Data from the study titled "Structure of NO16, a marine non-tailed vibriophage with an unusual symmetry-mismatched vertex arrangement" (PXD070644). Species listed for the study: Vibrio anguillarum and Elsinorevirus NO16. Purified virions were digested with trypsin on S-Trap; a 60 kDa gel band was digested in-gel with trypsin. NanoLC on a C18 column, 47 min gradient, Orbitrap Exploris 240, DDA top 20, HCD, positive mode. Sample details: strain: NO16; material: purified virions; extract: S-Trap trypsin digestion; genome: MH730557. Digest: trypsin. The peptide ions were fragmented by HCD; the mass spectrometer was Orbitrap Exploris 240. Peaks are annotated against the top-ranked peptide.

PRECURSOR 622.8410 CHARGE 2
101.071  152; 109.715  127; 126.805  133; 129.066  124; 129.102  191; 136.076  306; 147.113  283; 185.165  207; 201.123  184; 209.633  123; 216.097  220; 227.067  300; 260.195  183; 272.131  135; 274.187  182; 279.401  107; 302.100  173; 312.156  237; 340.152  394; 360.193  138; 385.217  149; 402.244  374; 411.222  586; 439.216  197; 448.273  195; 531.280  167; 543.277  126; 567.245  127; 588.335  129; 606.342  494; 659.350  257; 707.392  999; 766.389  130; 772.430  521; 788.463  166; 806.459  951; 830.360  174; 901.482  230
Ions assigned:
147.113: y1 +K
260.195: y2 +I
448.273: y4 +TS
606.342: y6 +GT
707.392: y7 +T
806.459: y8 +V
227.067: b2 +[Gln->pyro-Glu]-QD
340.152: b3 +L
439.216: b4 +V
129.102: y1-H2O
588.335: y6-H2O
788.463: y8-H2O
312.156: a3
411.222: a4
201.123: int VT
101.071: imm Q
What it could be: {"[Gln->pyro-Glu]-QDLVVTGTTSIK": "99%"}
Elemental formula: C54H93N13O20
Share of listed intensity explained: 57%
Bonds covered: 8 of 11
Precursor neutral mass: 1243.667 Da
Order taken from the database: Q1-D2, G7-T8, T9-S10